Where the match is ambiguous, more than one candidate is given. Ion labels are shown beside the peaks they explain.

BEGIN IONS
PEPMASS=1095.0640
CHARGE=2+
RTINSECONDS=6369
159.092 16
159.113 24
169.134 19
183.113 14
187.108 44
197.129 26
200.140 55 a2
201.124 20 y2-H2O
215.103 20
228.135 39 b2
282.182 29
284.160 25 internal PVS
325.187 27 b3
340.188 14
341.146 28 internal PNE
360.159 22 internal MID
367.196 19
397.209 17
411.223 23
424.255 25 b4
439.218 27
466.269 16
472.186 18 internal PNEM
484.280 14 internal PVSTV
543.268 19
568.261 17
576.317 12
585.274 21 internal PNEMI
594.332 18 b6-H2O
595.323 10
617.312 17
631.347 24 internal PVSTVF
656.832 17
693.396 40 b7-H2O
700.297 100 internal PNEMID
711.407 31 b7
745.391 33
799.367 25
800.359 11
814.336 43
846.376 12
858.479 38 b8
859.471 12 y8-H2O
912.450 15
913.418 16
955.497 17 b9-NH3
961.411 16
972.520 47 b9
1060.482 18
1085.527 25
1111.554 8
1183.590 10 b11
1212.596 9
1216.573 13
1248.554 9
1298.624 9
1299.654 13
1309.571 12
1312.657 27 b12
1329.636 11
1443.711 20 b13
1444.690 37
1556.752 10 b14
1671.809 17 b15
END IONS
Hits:
1) NLPVSTVFNPNEMIDVISVT	0.99
Mods: none | Molecular formula: C97H157N23O32S | Calculated monoisotopic mass: 2188.1086 Da | Precursor mass error: +2.2 ppm | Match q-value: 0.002 | Organism: Plasmodium falciparum | Observed mass: 2188.113 Da | Order taken from the database: N1-L2, S5-V7, P10-N11, V16-T20

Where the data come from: The sample comes from Plasmodium falciparum 3D7. Experimental condition: strain: 3D7. Proteolytic enzyme: trypsin. These are HCD spectra acquired on Q Exactive HF-X.